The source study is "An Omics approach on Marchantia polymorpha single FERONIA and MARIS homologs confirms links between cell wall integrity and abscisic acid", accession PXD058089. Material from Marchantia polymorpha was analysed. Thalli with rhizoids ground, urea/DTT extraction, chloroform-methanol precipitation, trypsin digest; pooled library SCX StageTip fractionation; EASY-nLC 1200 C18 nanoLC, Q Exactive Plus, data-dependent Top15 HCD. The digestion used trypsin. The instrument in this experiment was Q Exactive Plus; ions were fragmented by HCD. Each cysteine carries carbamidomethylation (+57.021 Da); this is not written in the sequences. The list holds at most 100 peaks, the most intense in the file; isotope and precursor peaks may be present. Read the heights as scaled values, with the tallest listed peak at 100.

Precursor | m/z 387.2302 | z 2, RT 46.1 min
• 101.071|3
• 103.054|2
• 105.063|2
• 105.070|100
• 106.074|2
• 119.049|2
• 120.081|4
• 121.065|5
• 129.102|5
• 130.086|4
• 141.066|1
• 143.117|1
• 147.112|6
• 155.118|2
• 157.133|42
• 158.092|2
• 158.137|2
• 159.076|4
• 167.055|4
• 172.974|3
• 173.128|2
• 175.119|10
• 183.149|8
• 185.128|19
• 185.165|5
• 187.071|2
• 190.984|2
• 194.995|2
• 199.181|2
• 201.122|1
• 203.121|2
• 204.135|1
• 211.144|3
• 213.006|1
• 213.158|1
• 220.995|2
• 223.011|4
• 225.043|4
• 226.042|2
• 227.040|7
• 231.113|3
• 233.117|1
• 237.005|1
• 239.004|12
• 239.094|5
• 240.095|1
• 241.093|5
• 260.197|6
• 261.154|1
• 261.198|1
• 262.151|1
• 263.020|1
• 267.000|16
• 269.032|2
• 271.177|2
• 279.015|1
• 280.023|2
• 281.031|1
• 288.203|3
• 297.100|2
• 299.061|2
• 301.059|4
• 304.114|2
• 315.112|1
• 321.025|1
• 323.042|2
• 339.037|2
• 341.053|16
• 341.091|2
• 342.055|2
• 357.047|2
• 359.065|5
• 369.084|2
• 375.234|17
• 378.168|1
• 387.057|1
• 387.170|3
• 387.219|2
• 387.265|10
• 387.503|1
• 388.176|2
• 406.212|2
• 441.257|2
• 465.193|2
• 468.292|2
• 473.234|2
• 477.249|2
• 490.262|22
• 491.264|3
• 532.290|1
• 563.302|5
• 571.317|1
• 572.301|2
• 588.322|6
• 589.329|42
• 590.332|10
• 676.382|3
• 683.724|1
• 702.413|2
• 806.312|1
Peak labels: a2 157.133, y1-17 158.092, a2 isotope 158.137, y1 175.119, b2 185.128, y2-17 271.177, y2 288.203, y3 375.234, y4-17 473.234, y4 490.262, y4 isotope 491.264, y5-18 571.317, y5-17 572.301, y5 589.329, y5 isotope 590.332, y6 702.413
Potential peptides:
1. ALVDSLR, 0.99
Molecular formula: C33H60N10O11
Monoisotopic mass: 772.4443 Da
Precursor mass error: +2.0 ppm
Bonds covered: 6 of 6
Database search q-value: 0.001
Protein match: Ribosomal protein L18 (AXG93_2752s1570, A0A176VV22)
Protein positions: 112-118
Measured neutral mass: 772.446 Da
Stretches of unproven order: none